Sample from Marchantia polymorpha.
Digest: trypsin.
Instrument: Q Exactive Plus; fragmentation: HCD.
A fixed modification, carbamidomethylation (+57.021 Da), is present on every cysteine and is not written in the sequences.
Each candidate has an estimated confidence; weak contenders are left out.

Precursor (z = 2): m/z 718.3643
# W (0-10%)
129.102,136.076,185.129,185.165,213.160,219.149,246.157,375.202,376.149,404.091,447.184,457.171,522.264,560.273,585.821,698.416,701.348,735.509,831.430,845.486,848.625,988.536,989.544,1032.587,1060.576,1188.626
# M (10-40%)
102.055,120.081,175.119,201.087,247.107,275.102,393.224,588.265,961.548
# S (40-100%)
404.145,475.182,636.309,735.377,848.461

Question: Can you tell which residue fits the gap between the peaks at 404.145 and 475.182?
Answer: The spacing of 71.037 matches alanine (A), whose residue mass is 71.037.

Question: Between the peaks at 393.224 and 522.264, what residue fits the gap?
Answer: The peaks are 129.040 apart, matching glutamate (E) with residue mass 129.043.

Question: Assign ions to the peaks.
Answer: y(1) (175.119) | y(2) (246.157) | y(3) (393.224) | y(4) (522.264) | y(5) (636.309) | y(6) (735.377) | y(7) (848.461) | y(8) (961.548) | y(9) (1032.587) | b(2) (275.102) | b(3) (404.145) | b(4) (475.182) | b(5) (588.265) | b(6) (701.348) | y(7)-17 (831.430) | b(4)-18 (457.171) | a(2) (247.107) | a(3) (376.149) | a(4) (447.184) | a(5) (560.273) | int(AL) (185.129) | int(LV-28) (185.165) | int(EA) (201.087) | int(LV) (213.160) | E immonium (102.055) | F immonium (120.081) | Y immonium (136.076)

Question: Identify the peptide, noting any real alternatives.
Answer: [-17.0265]-QYEALLVNEFAR (99%)

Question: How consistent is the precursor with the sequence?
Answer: Error -0.2 ppm vs. calculated m/z 718.3644.

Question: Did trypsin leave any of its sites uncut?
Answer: No site was missed.

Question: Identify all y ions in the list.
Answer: y1, y2, y3, y4, y5, y6, y7, y8 and y9.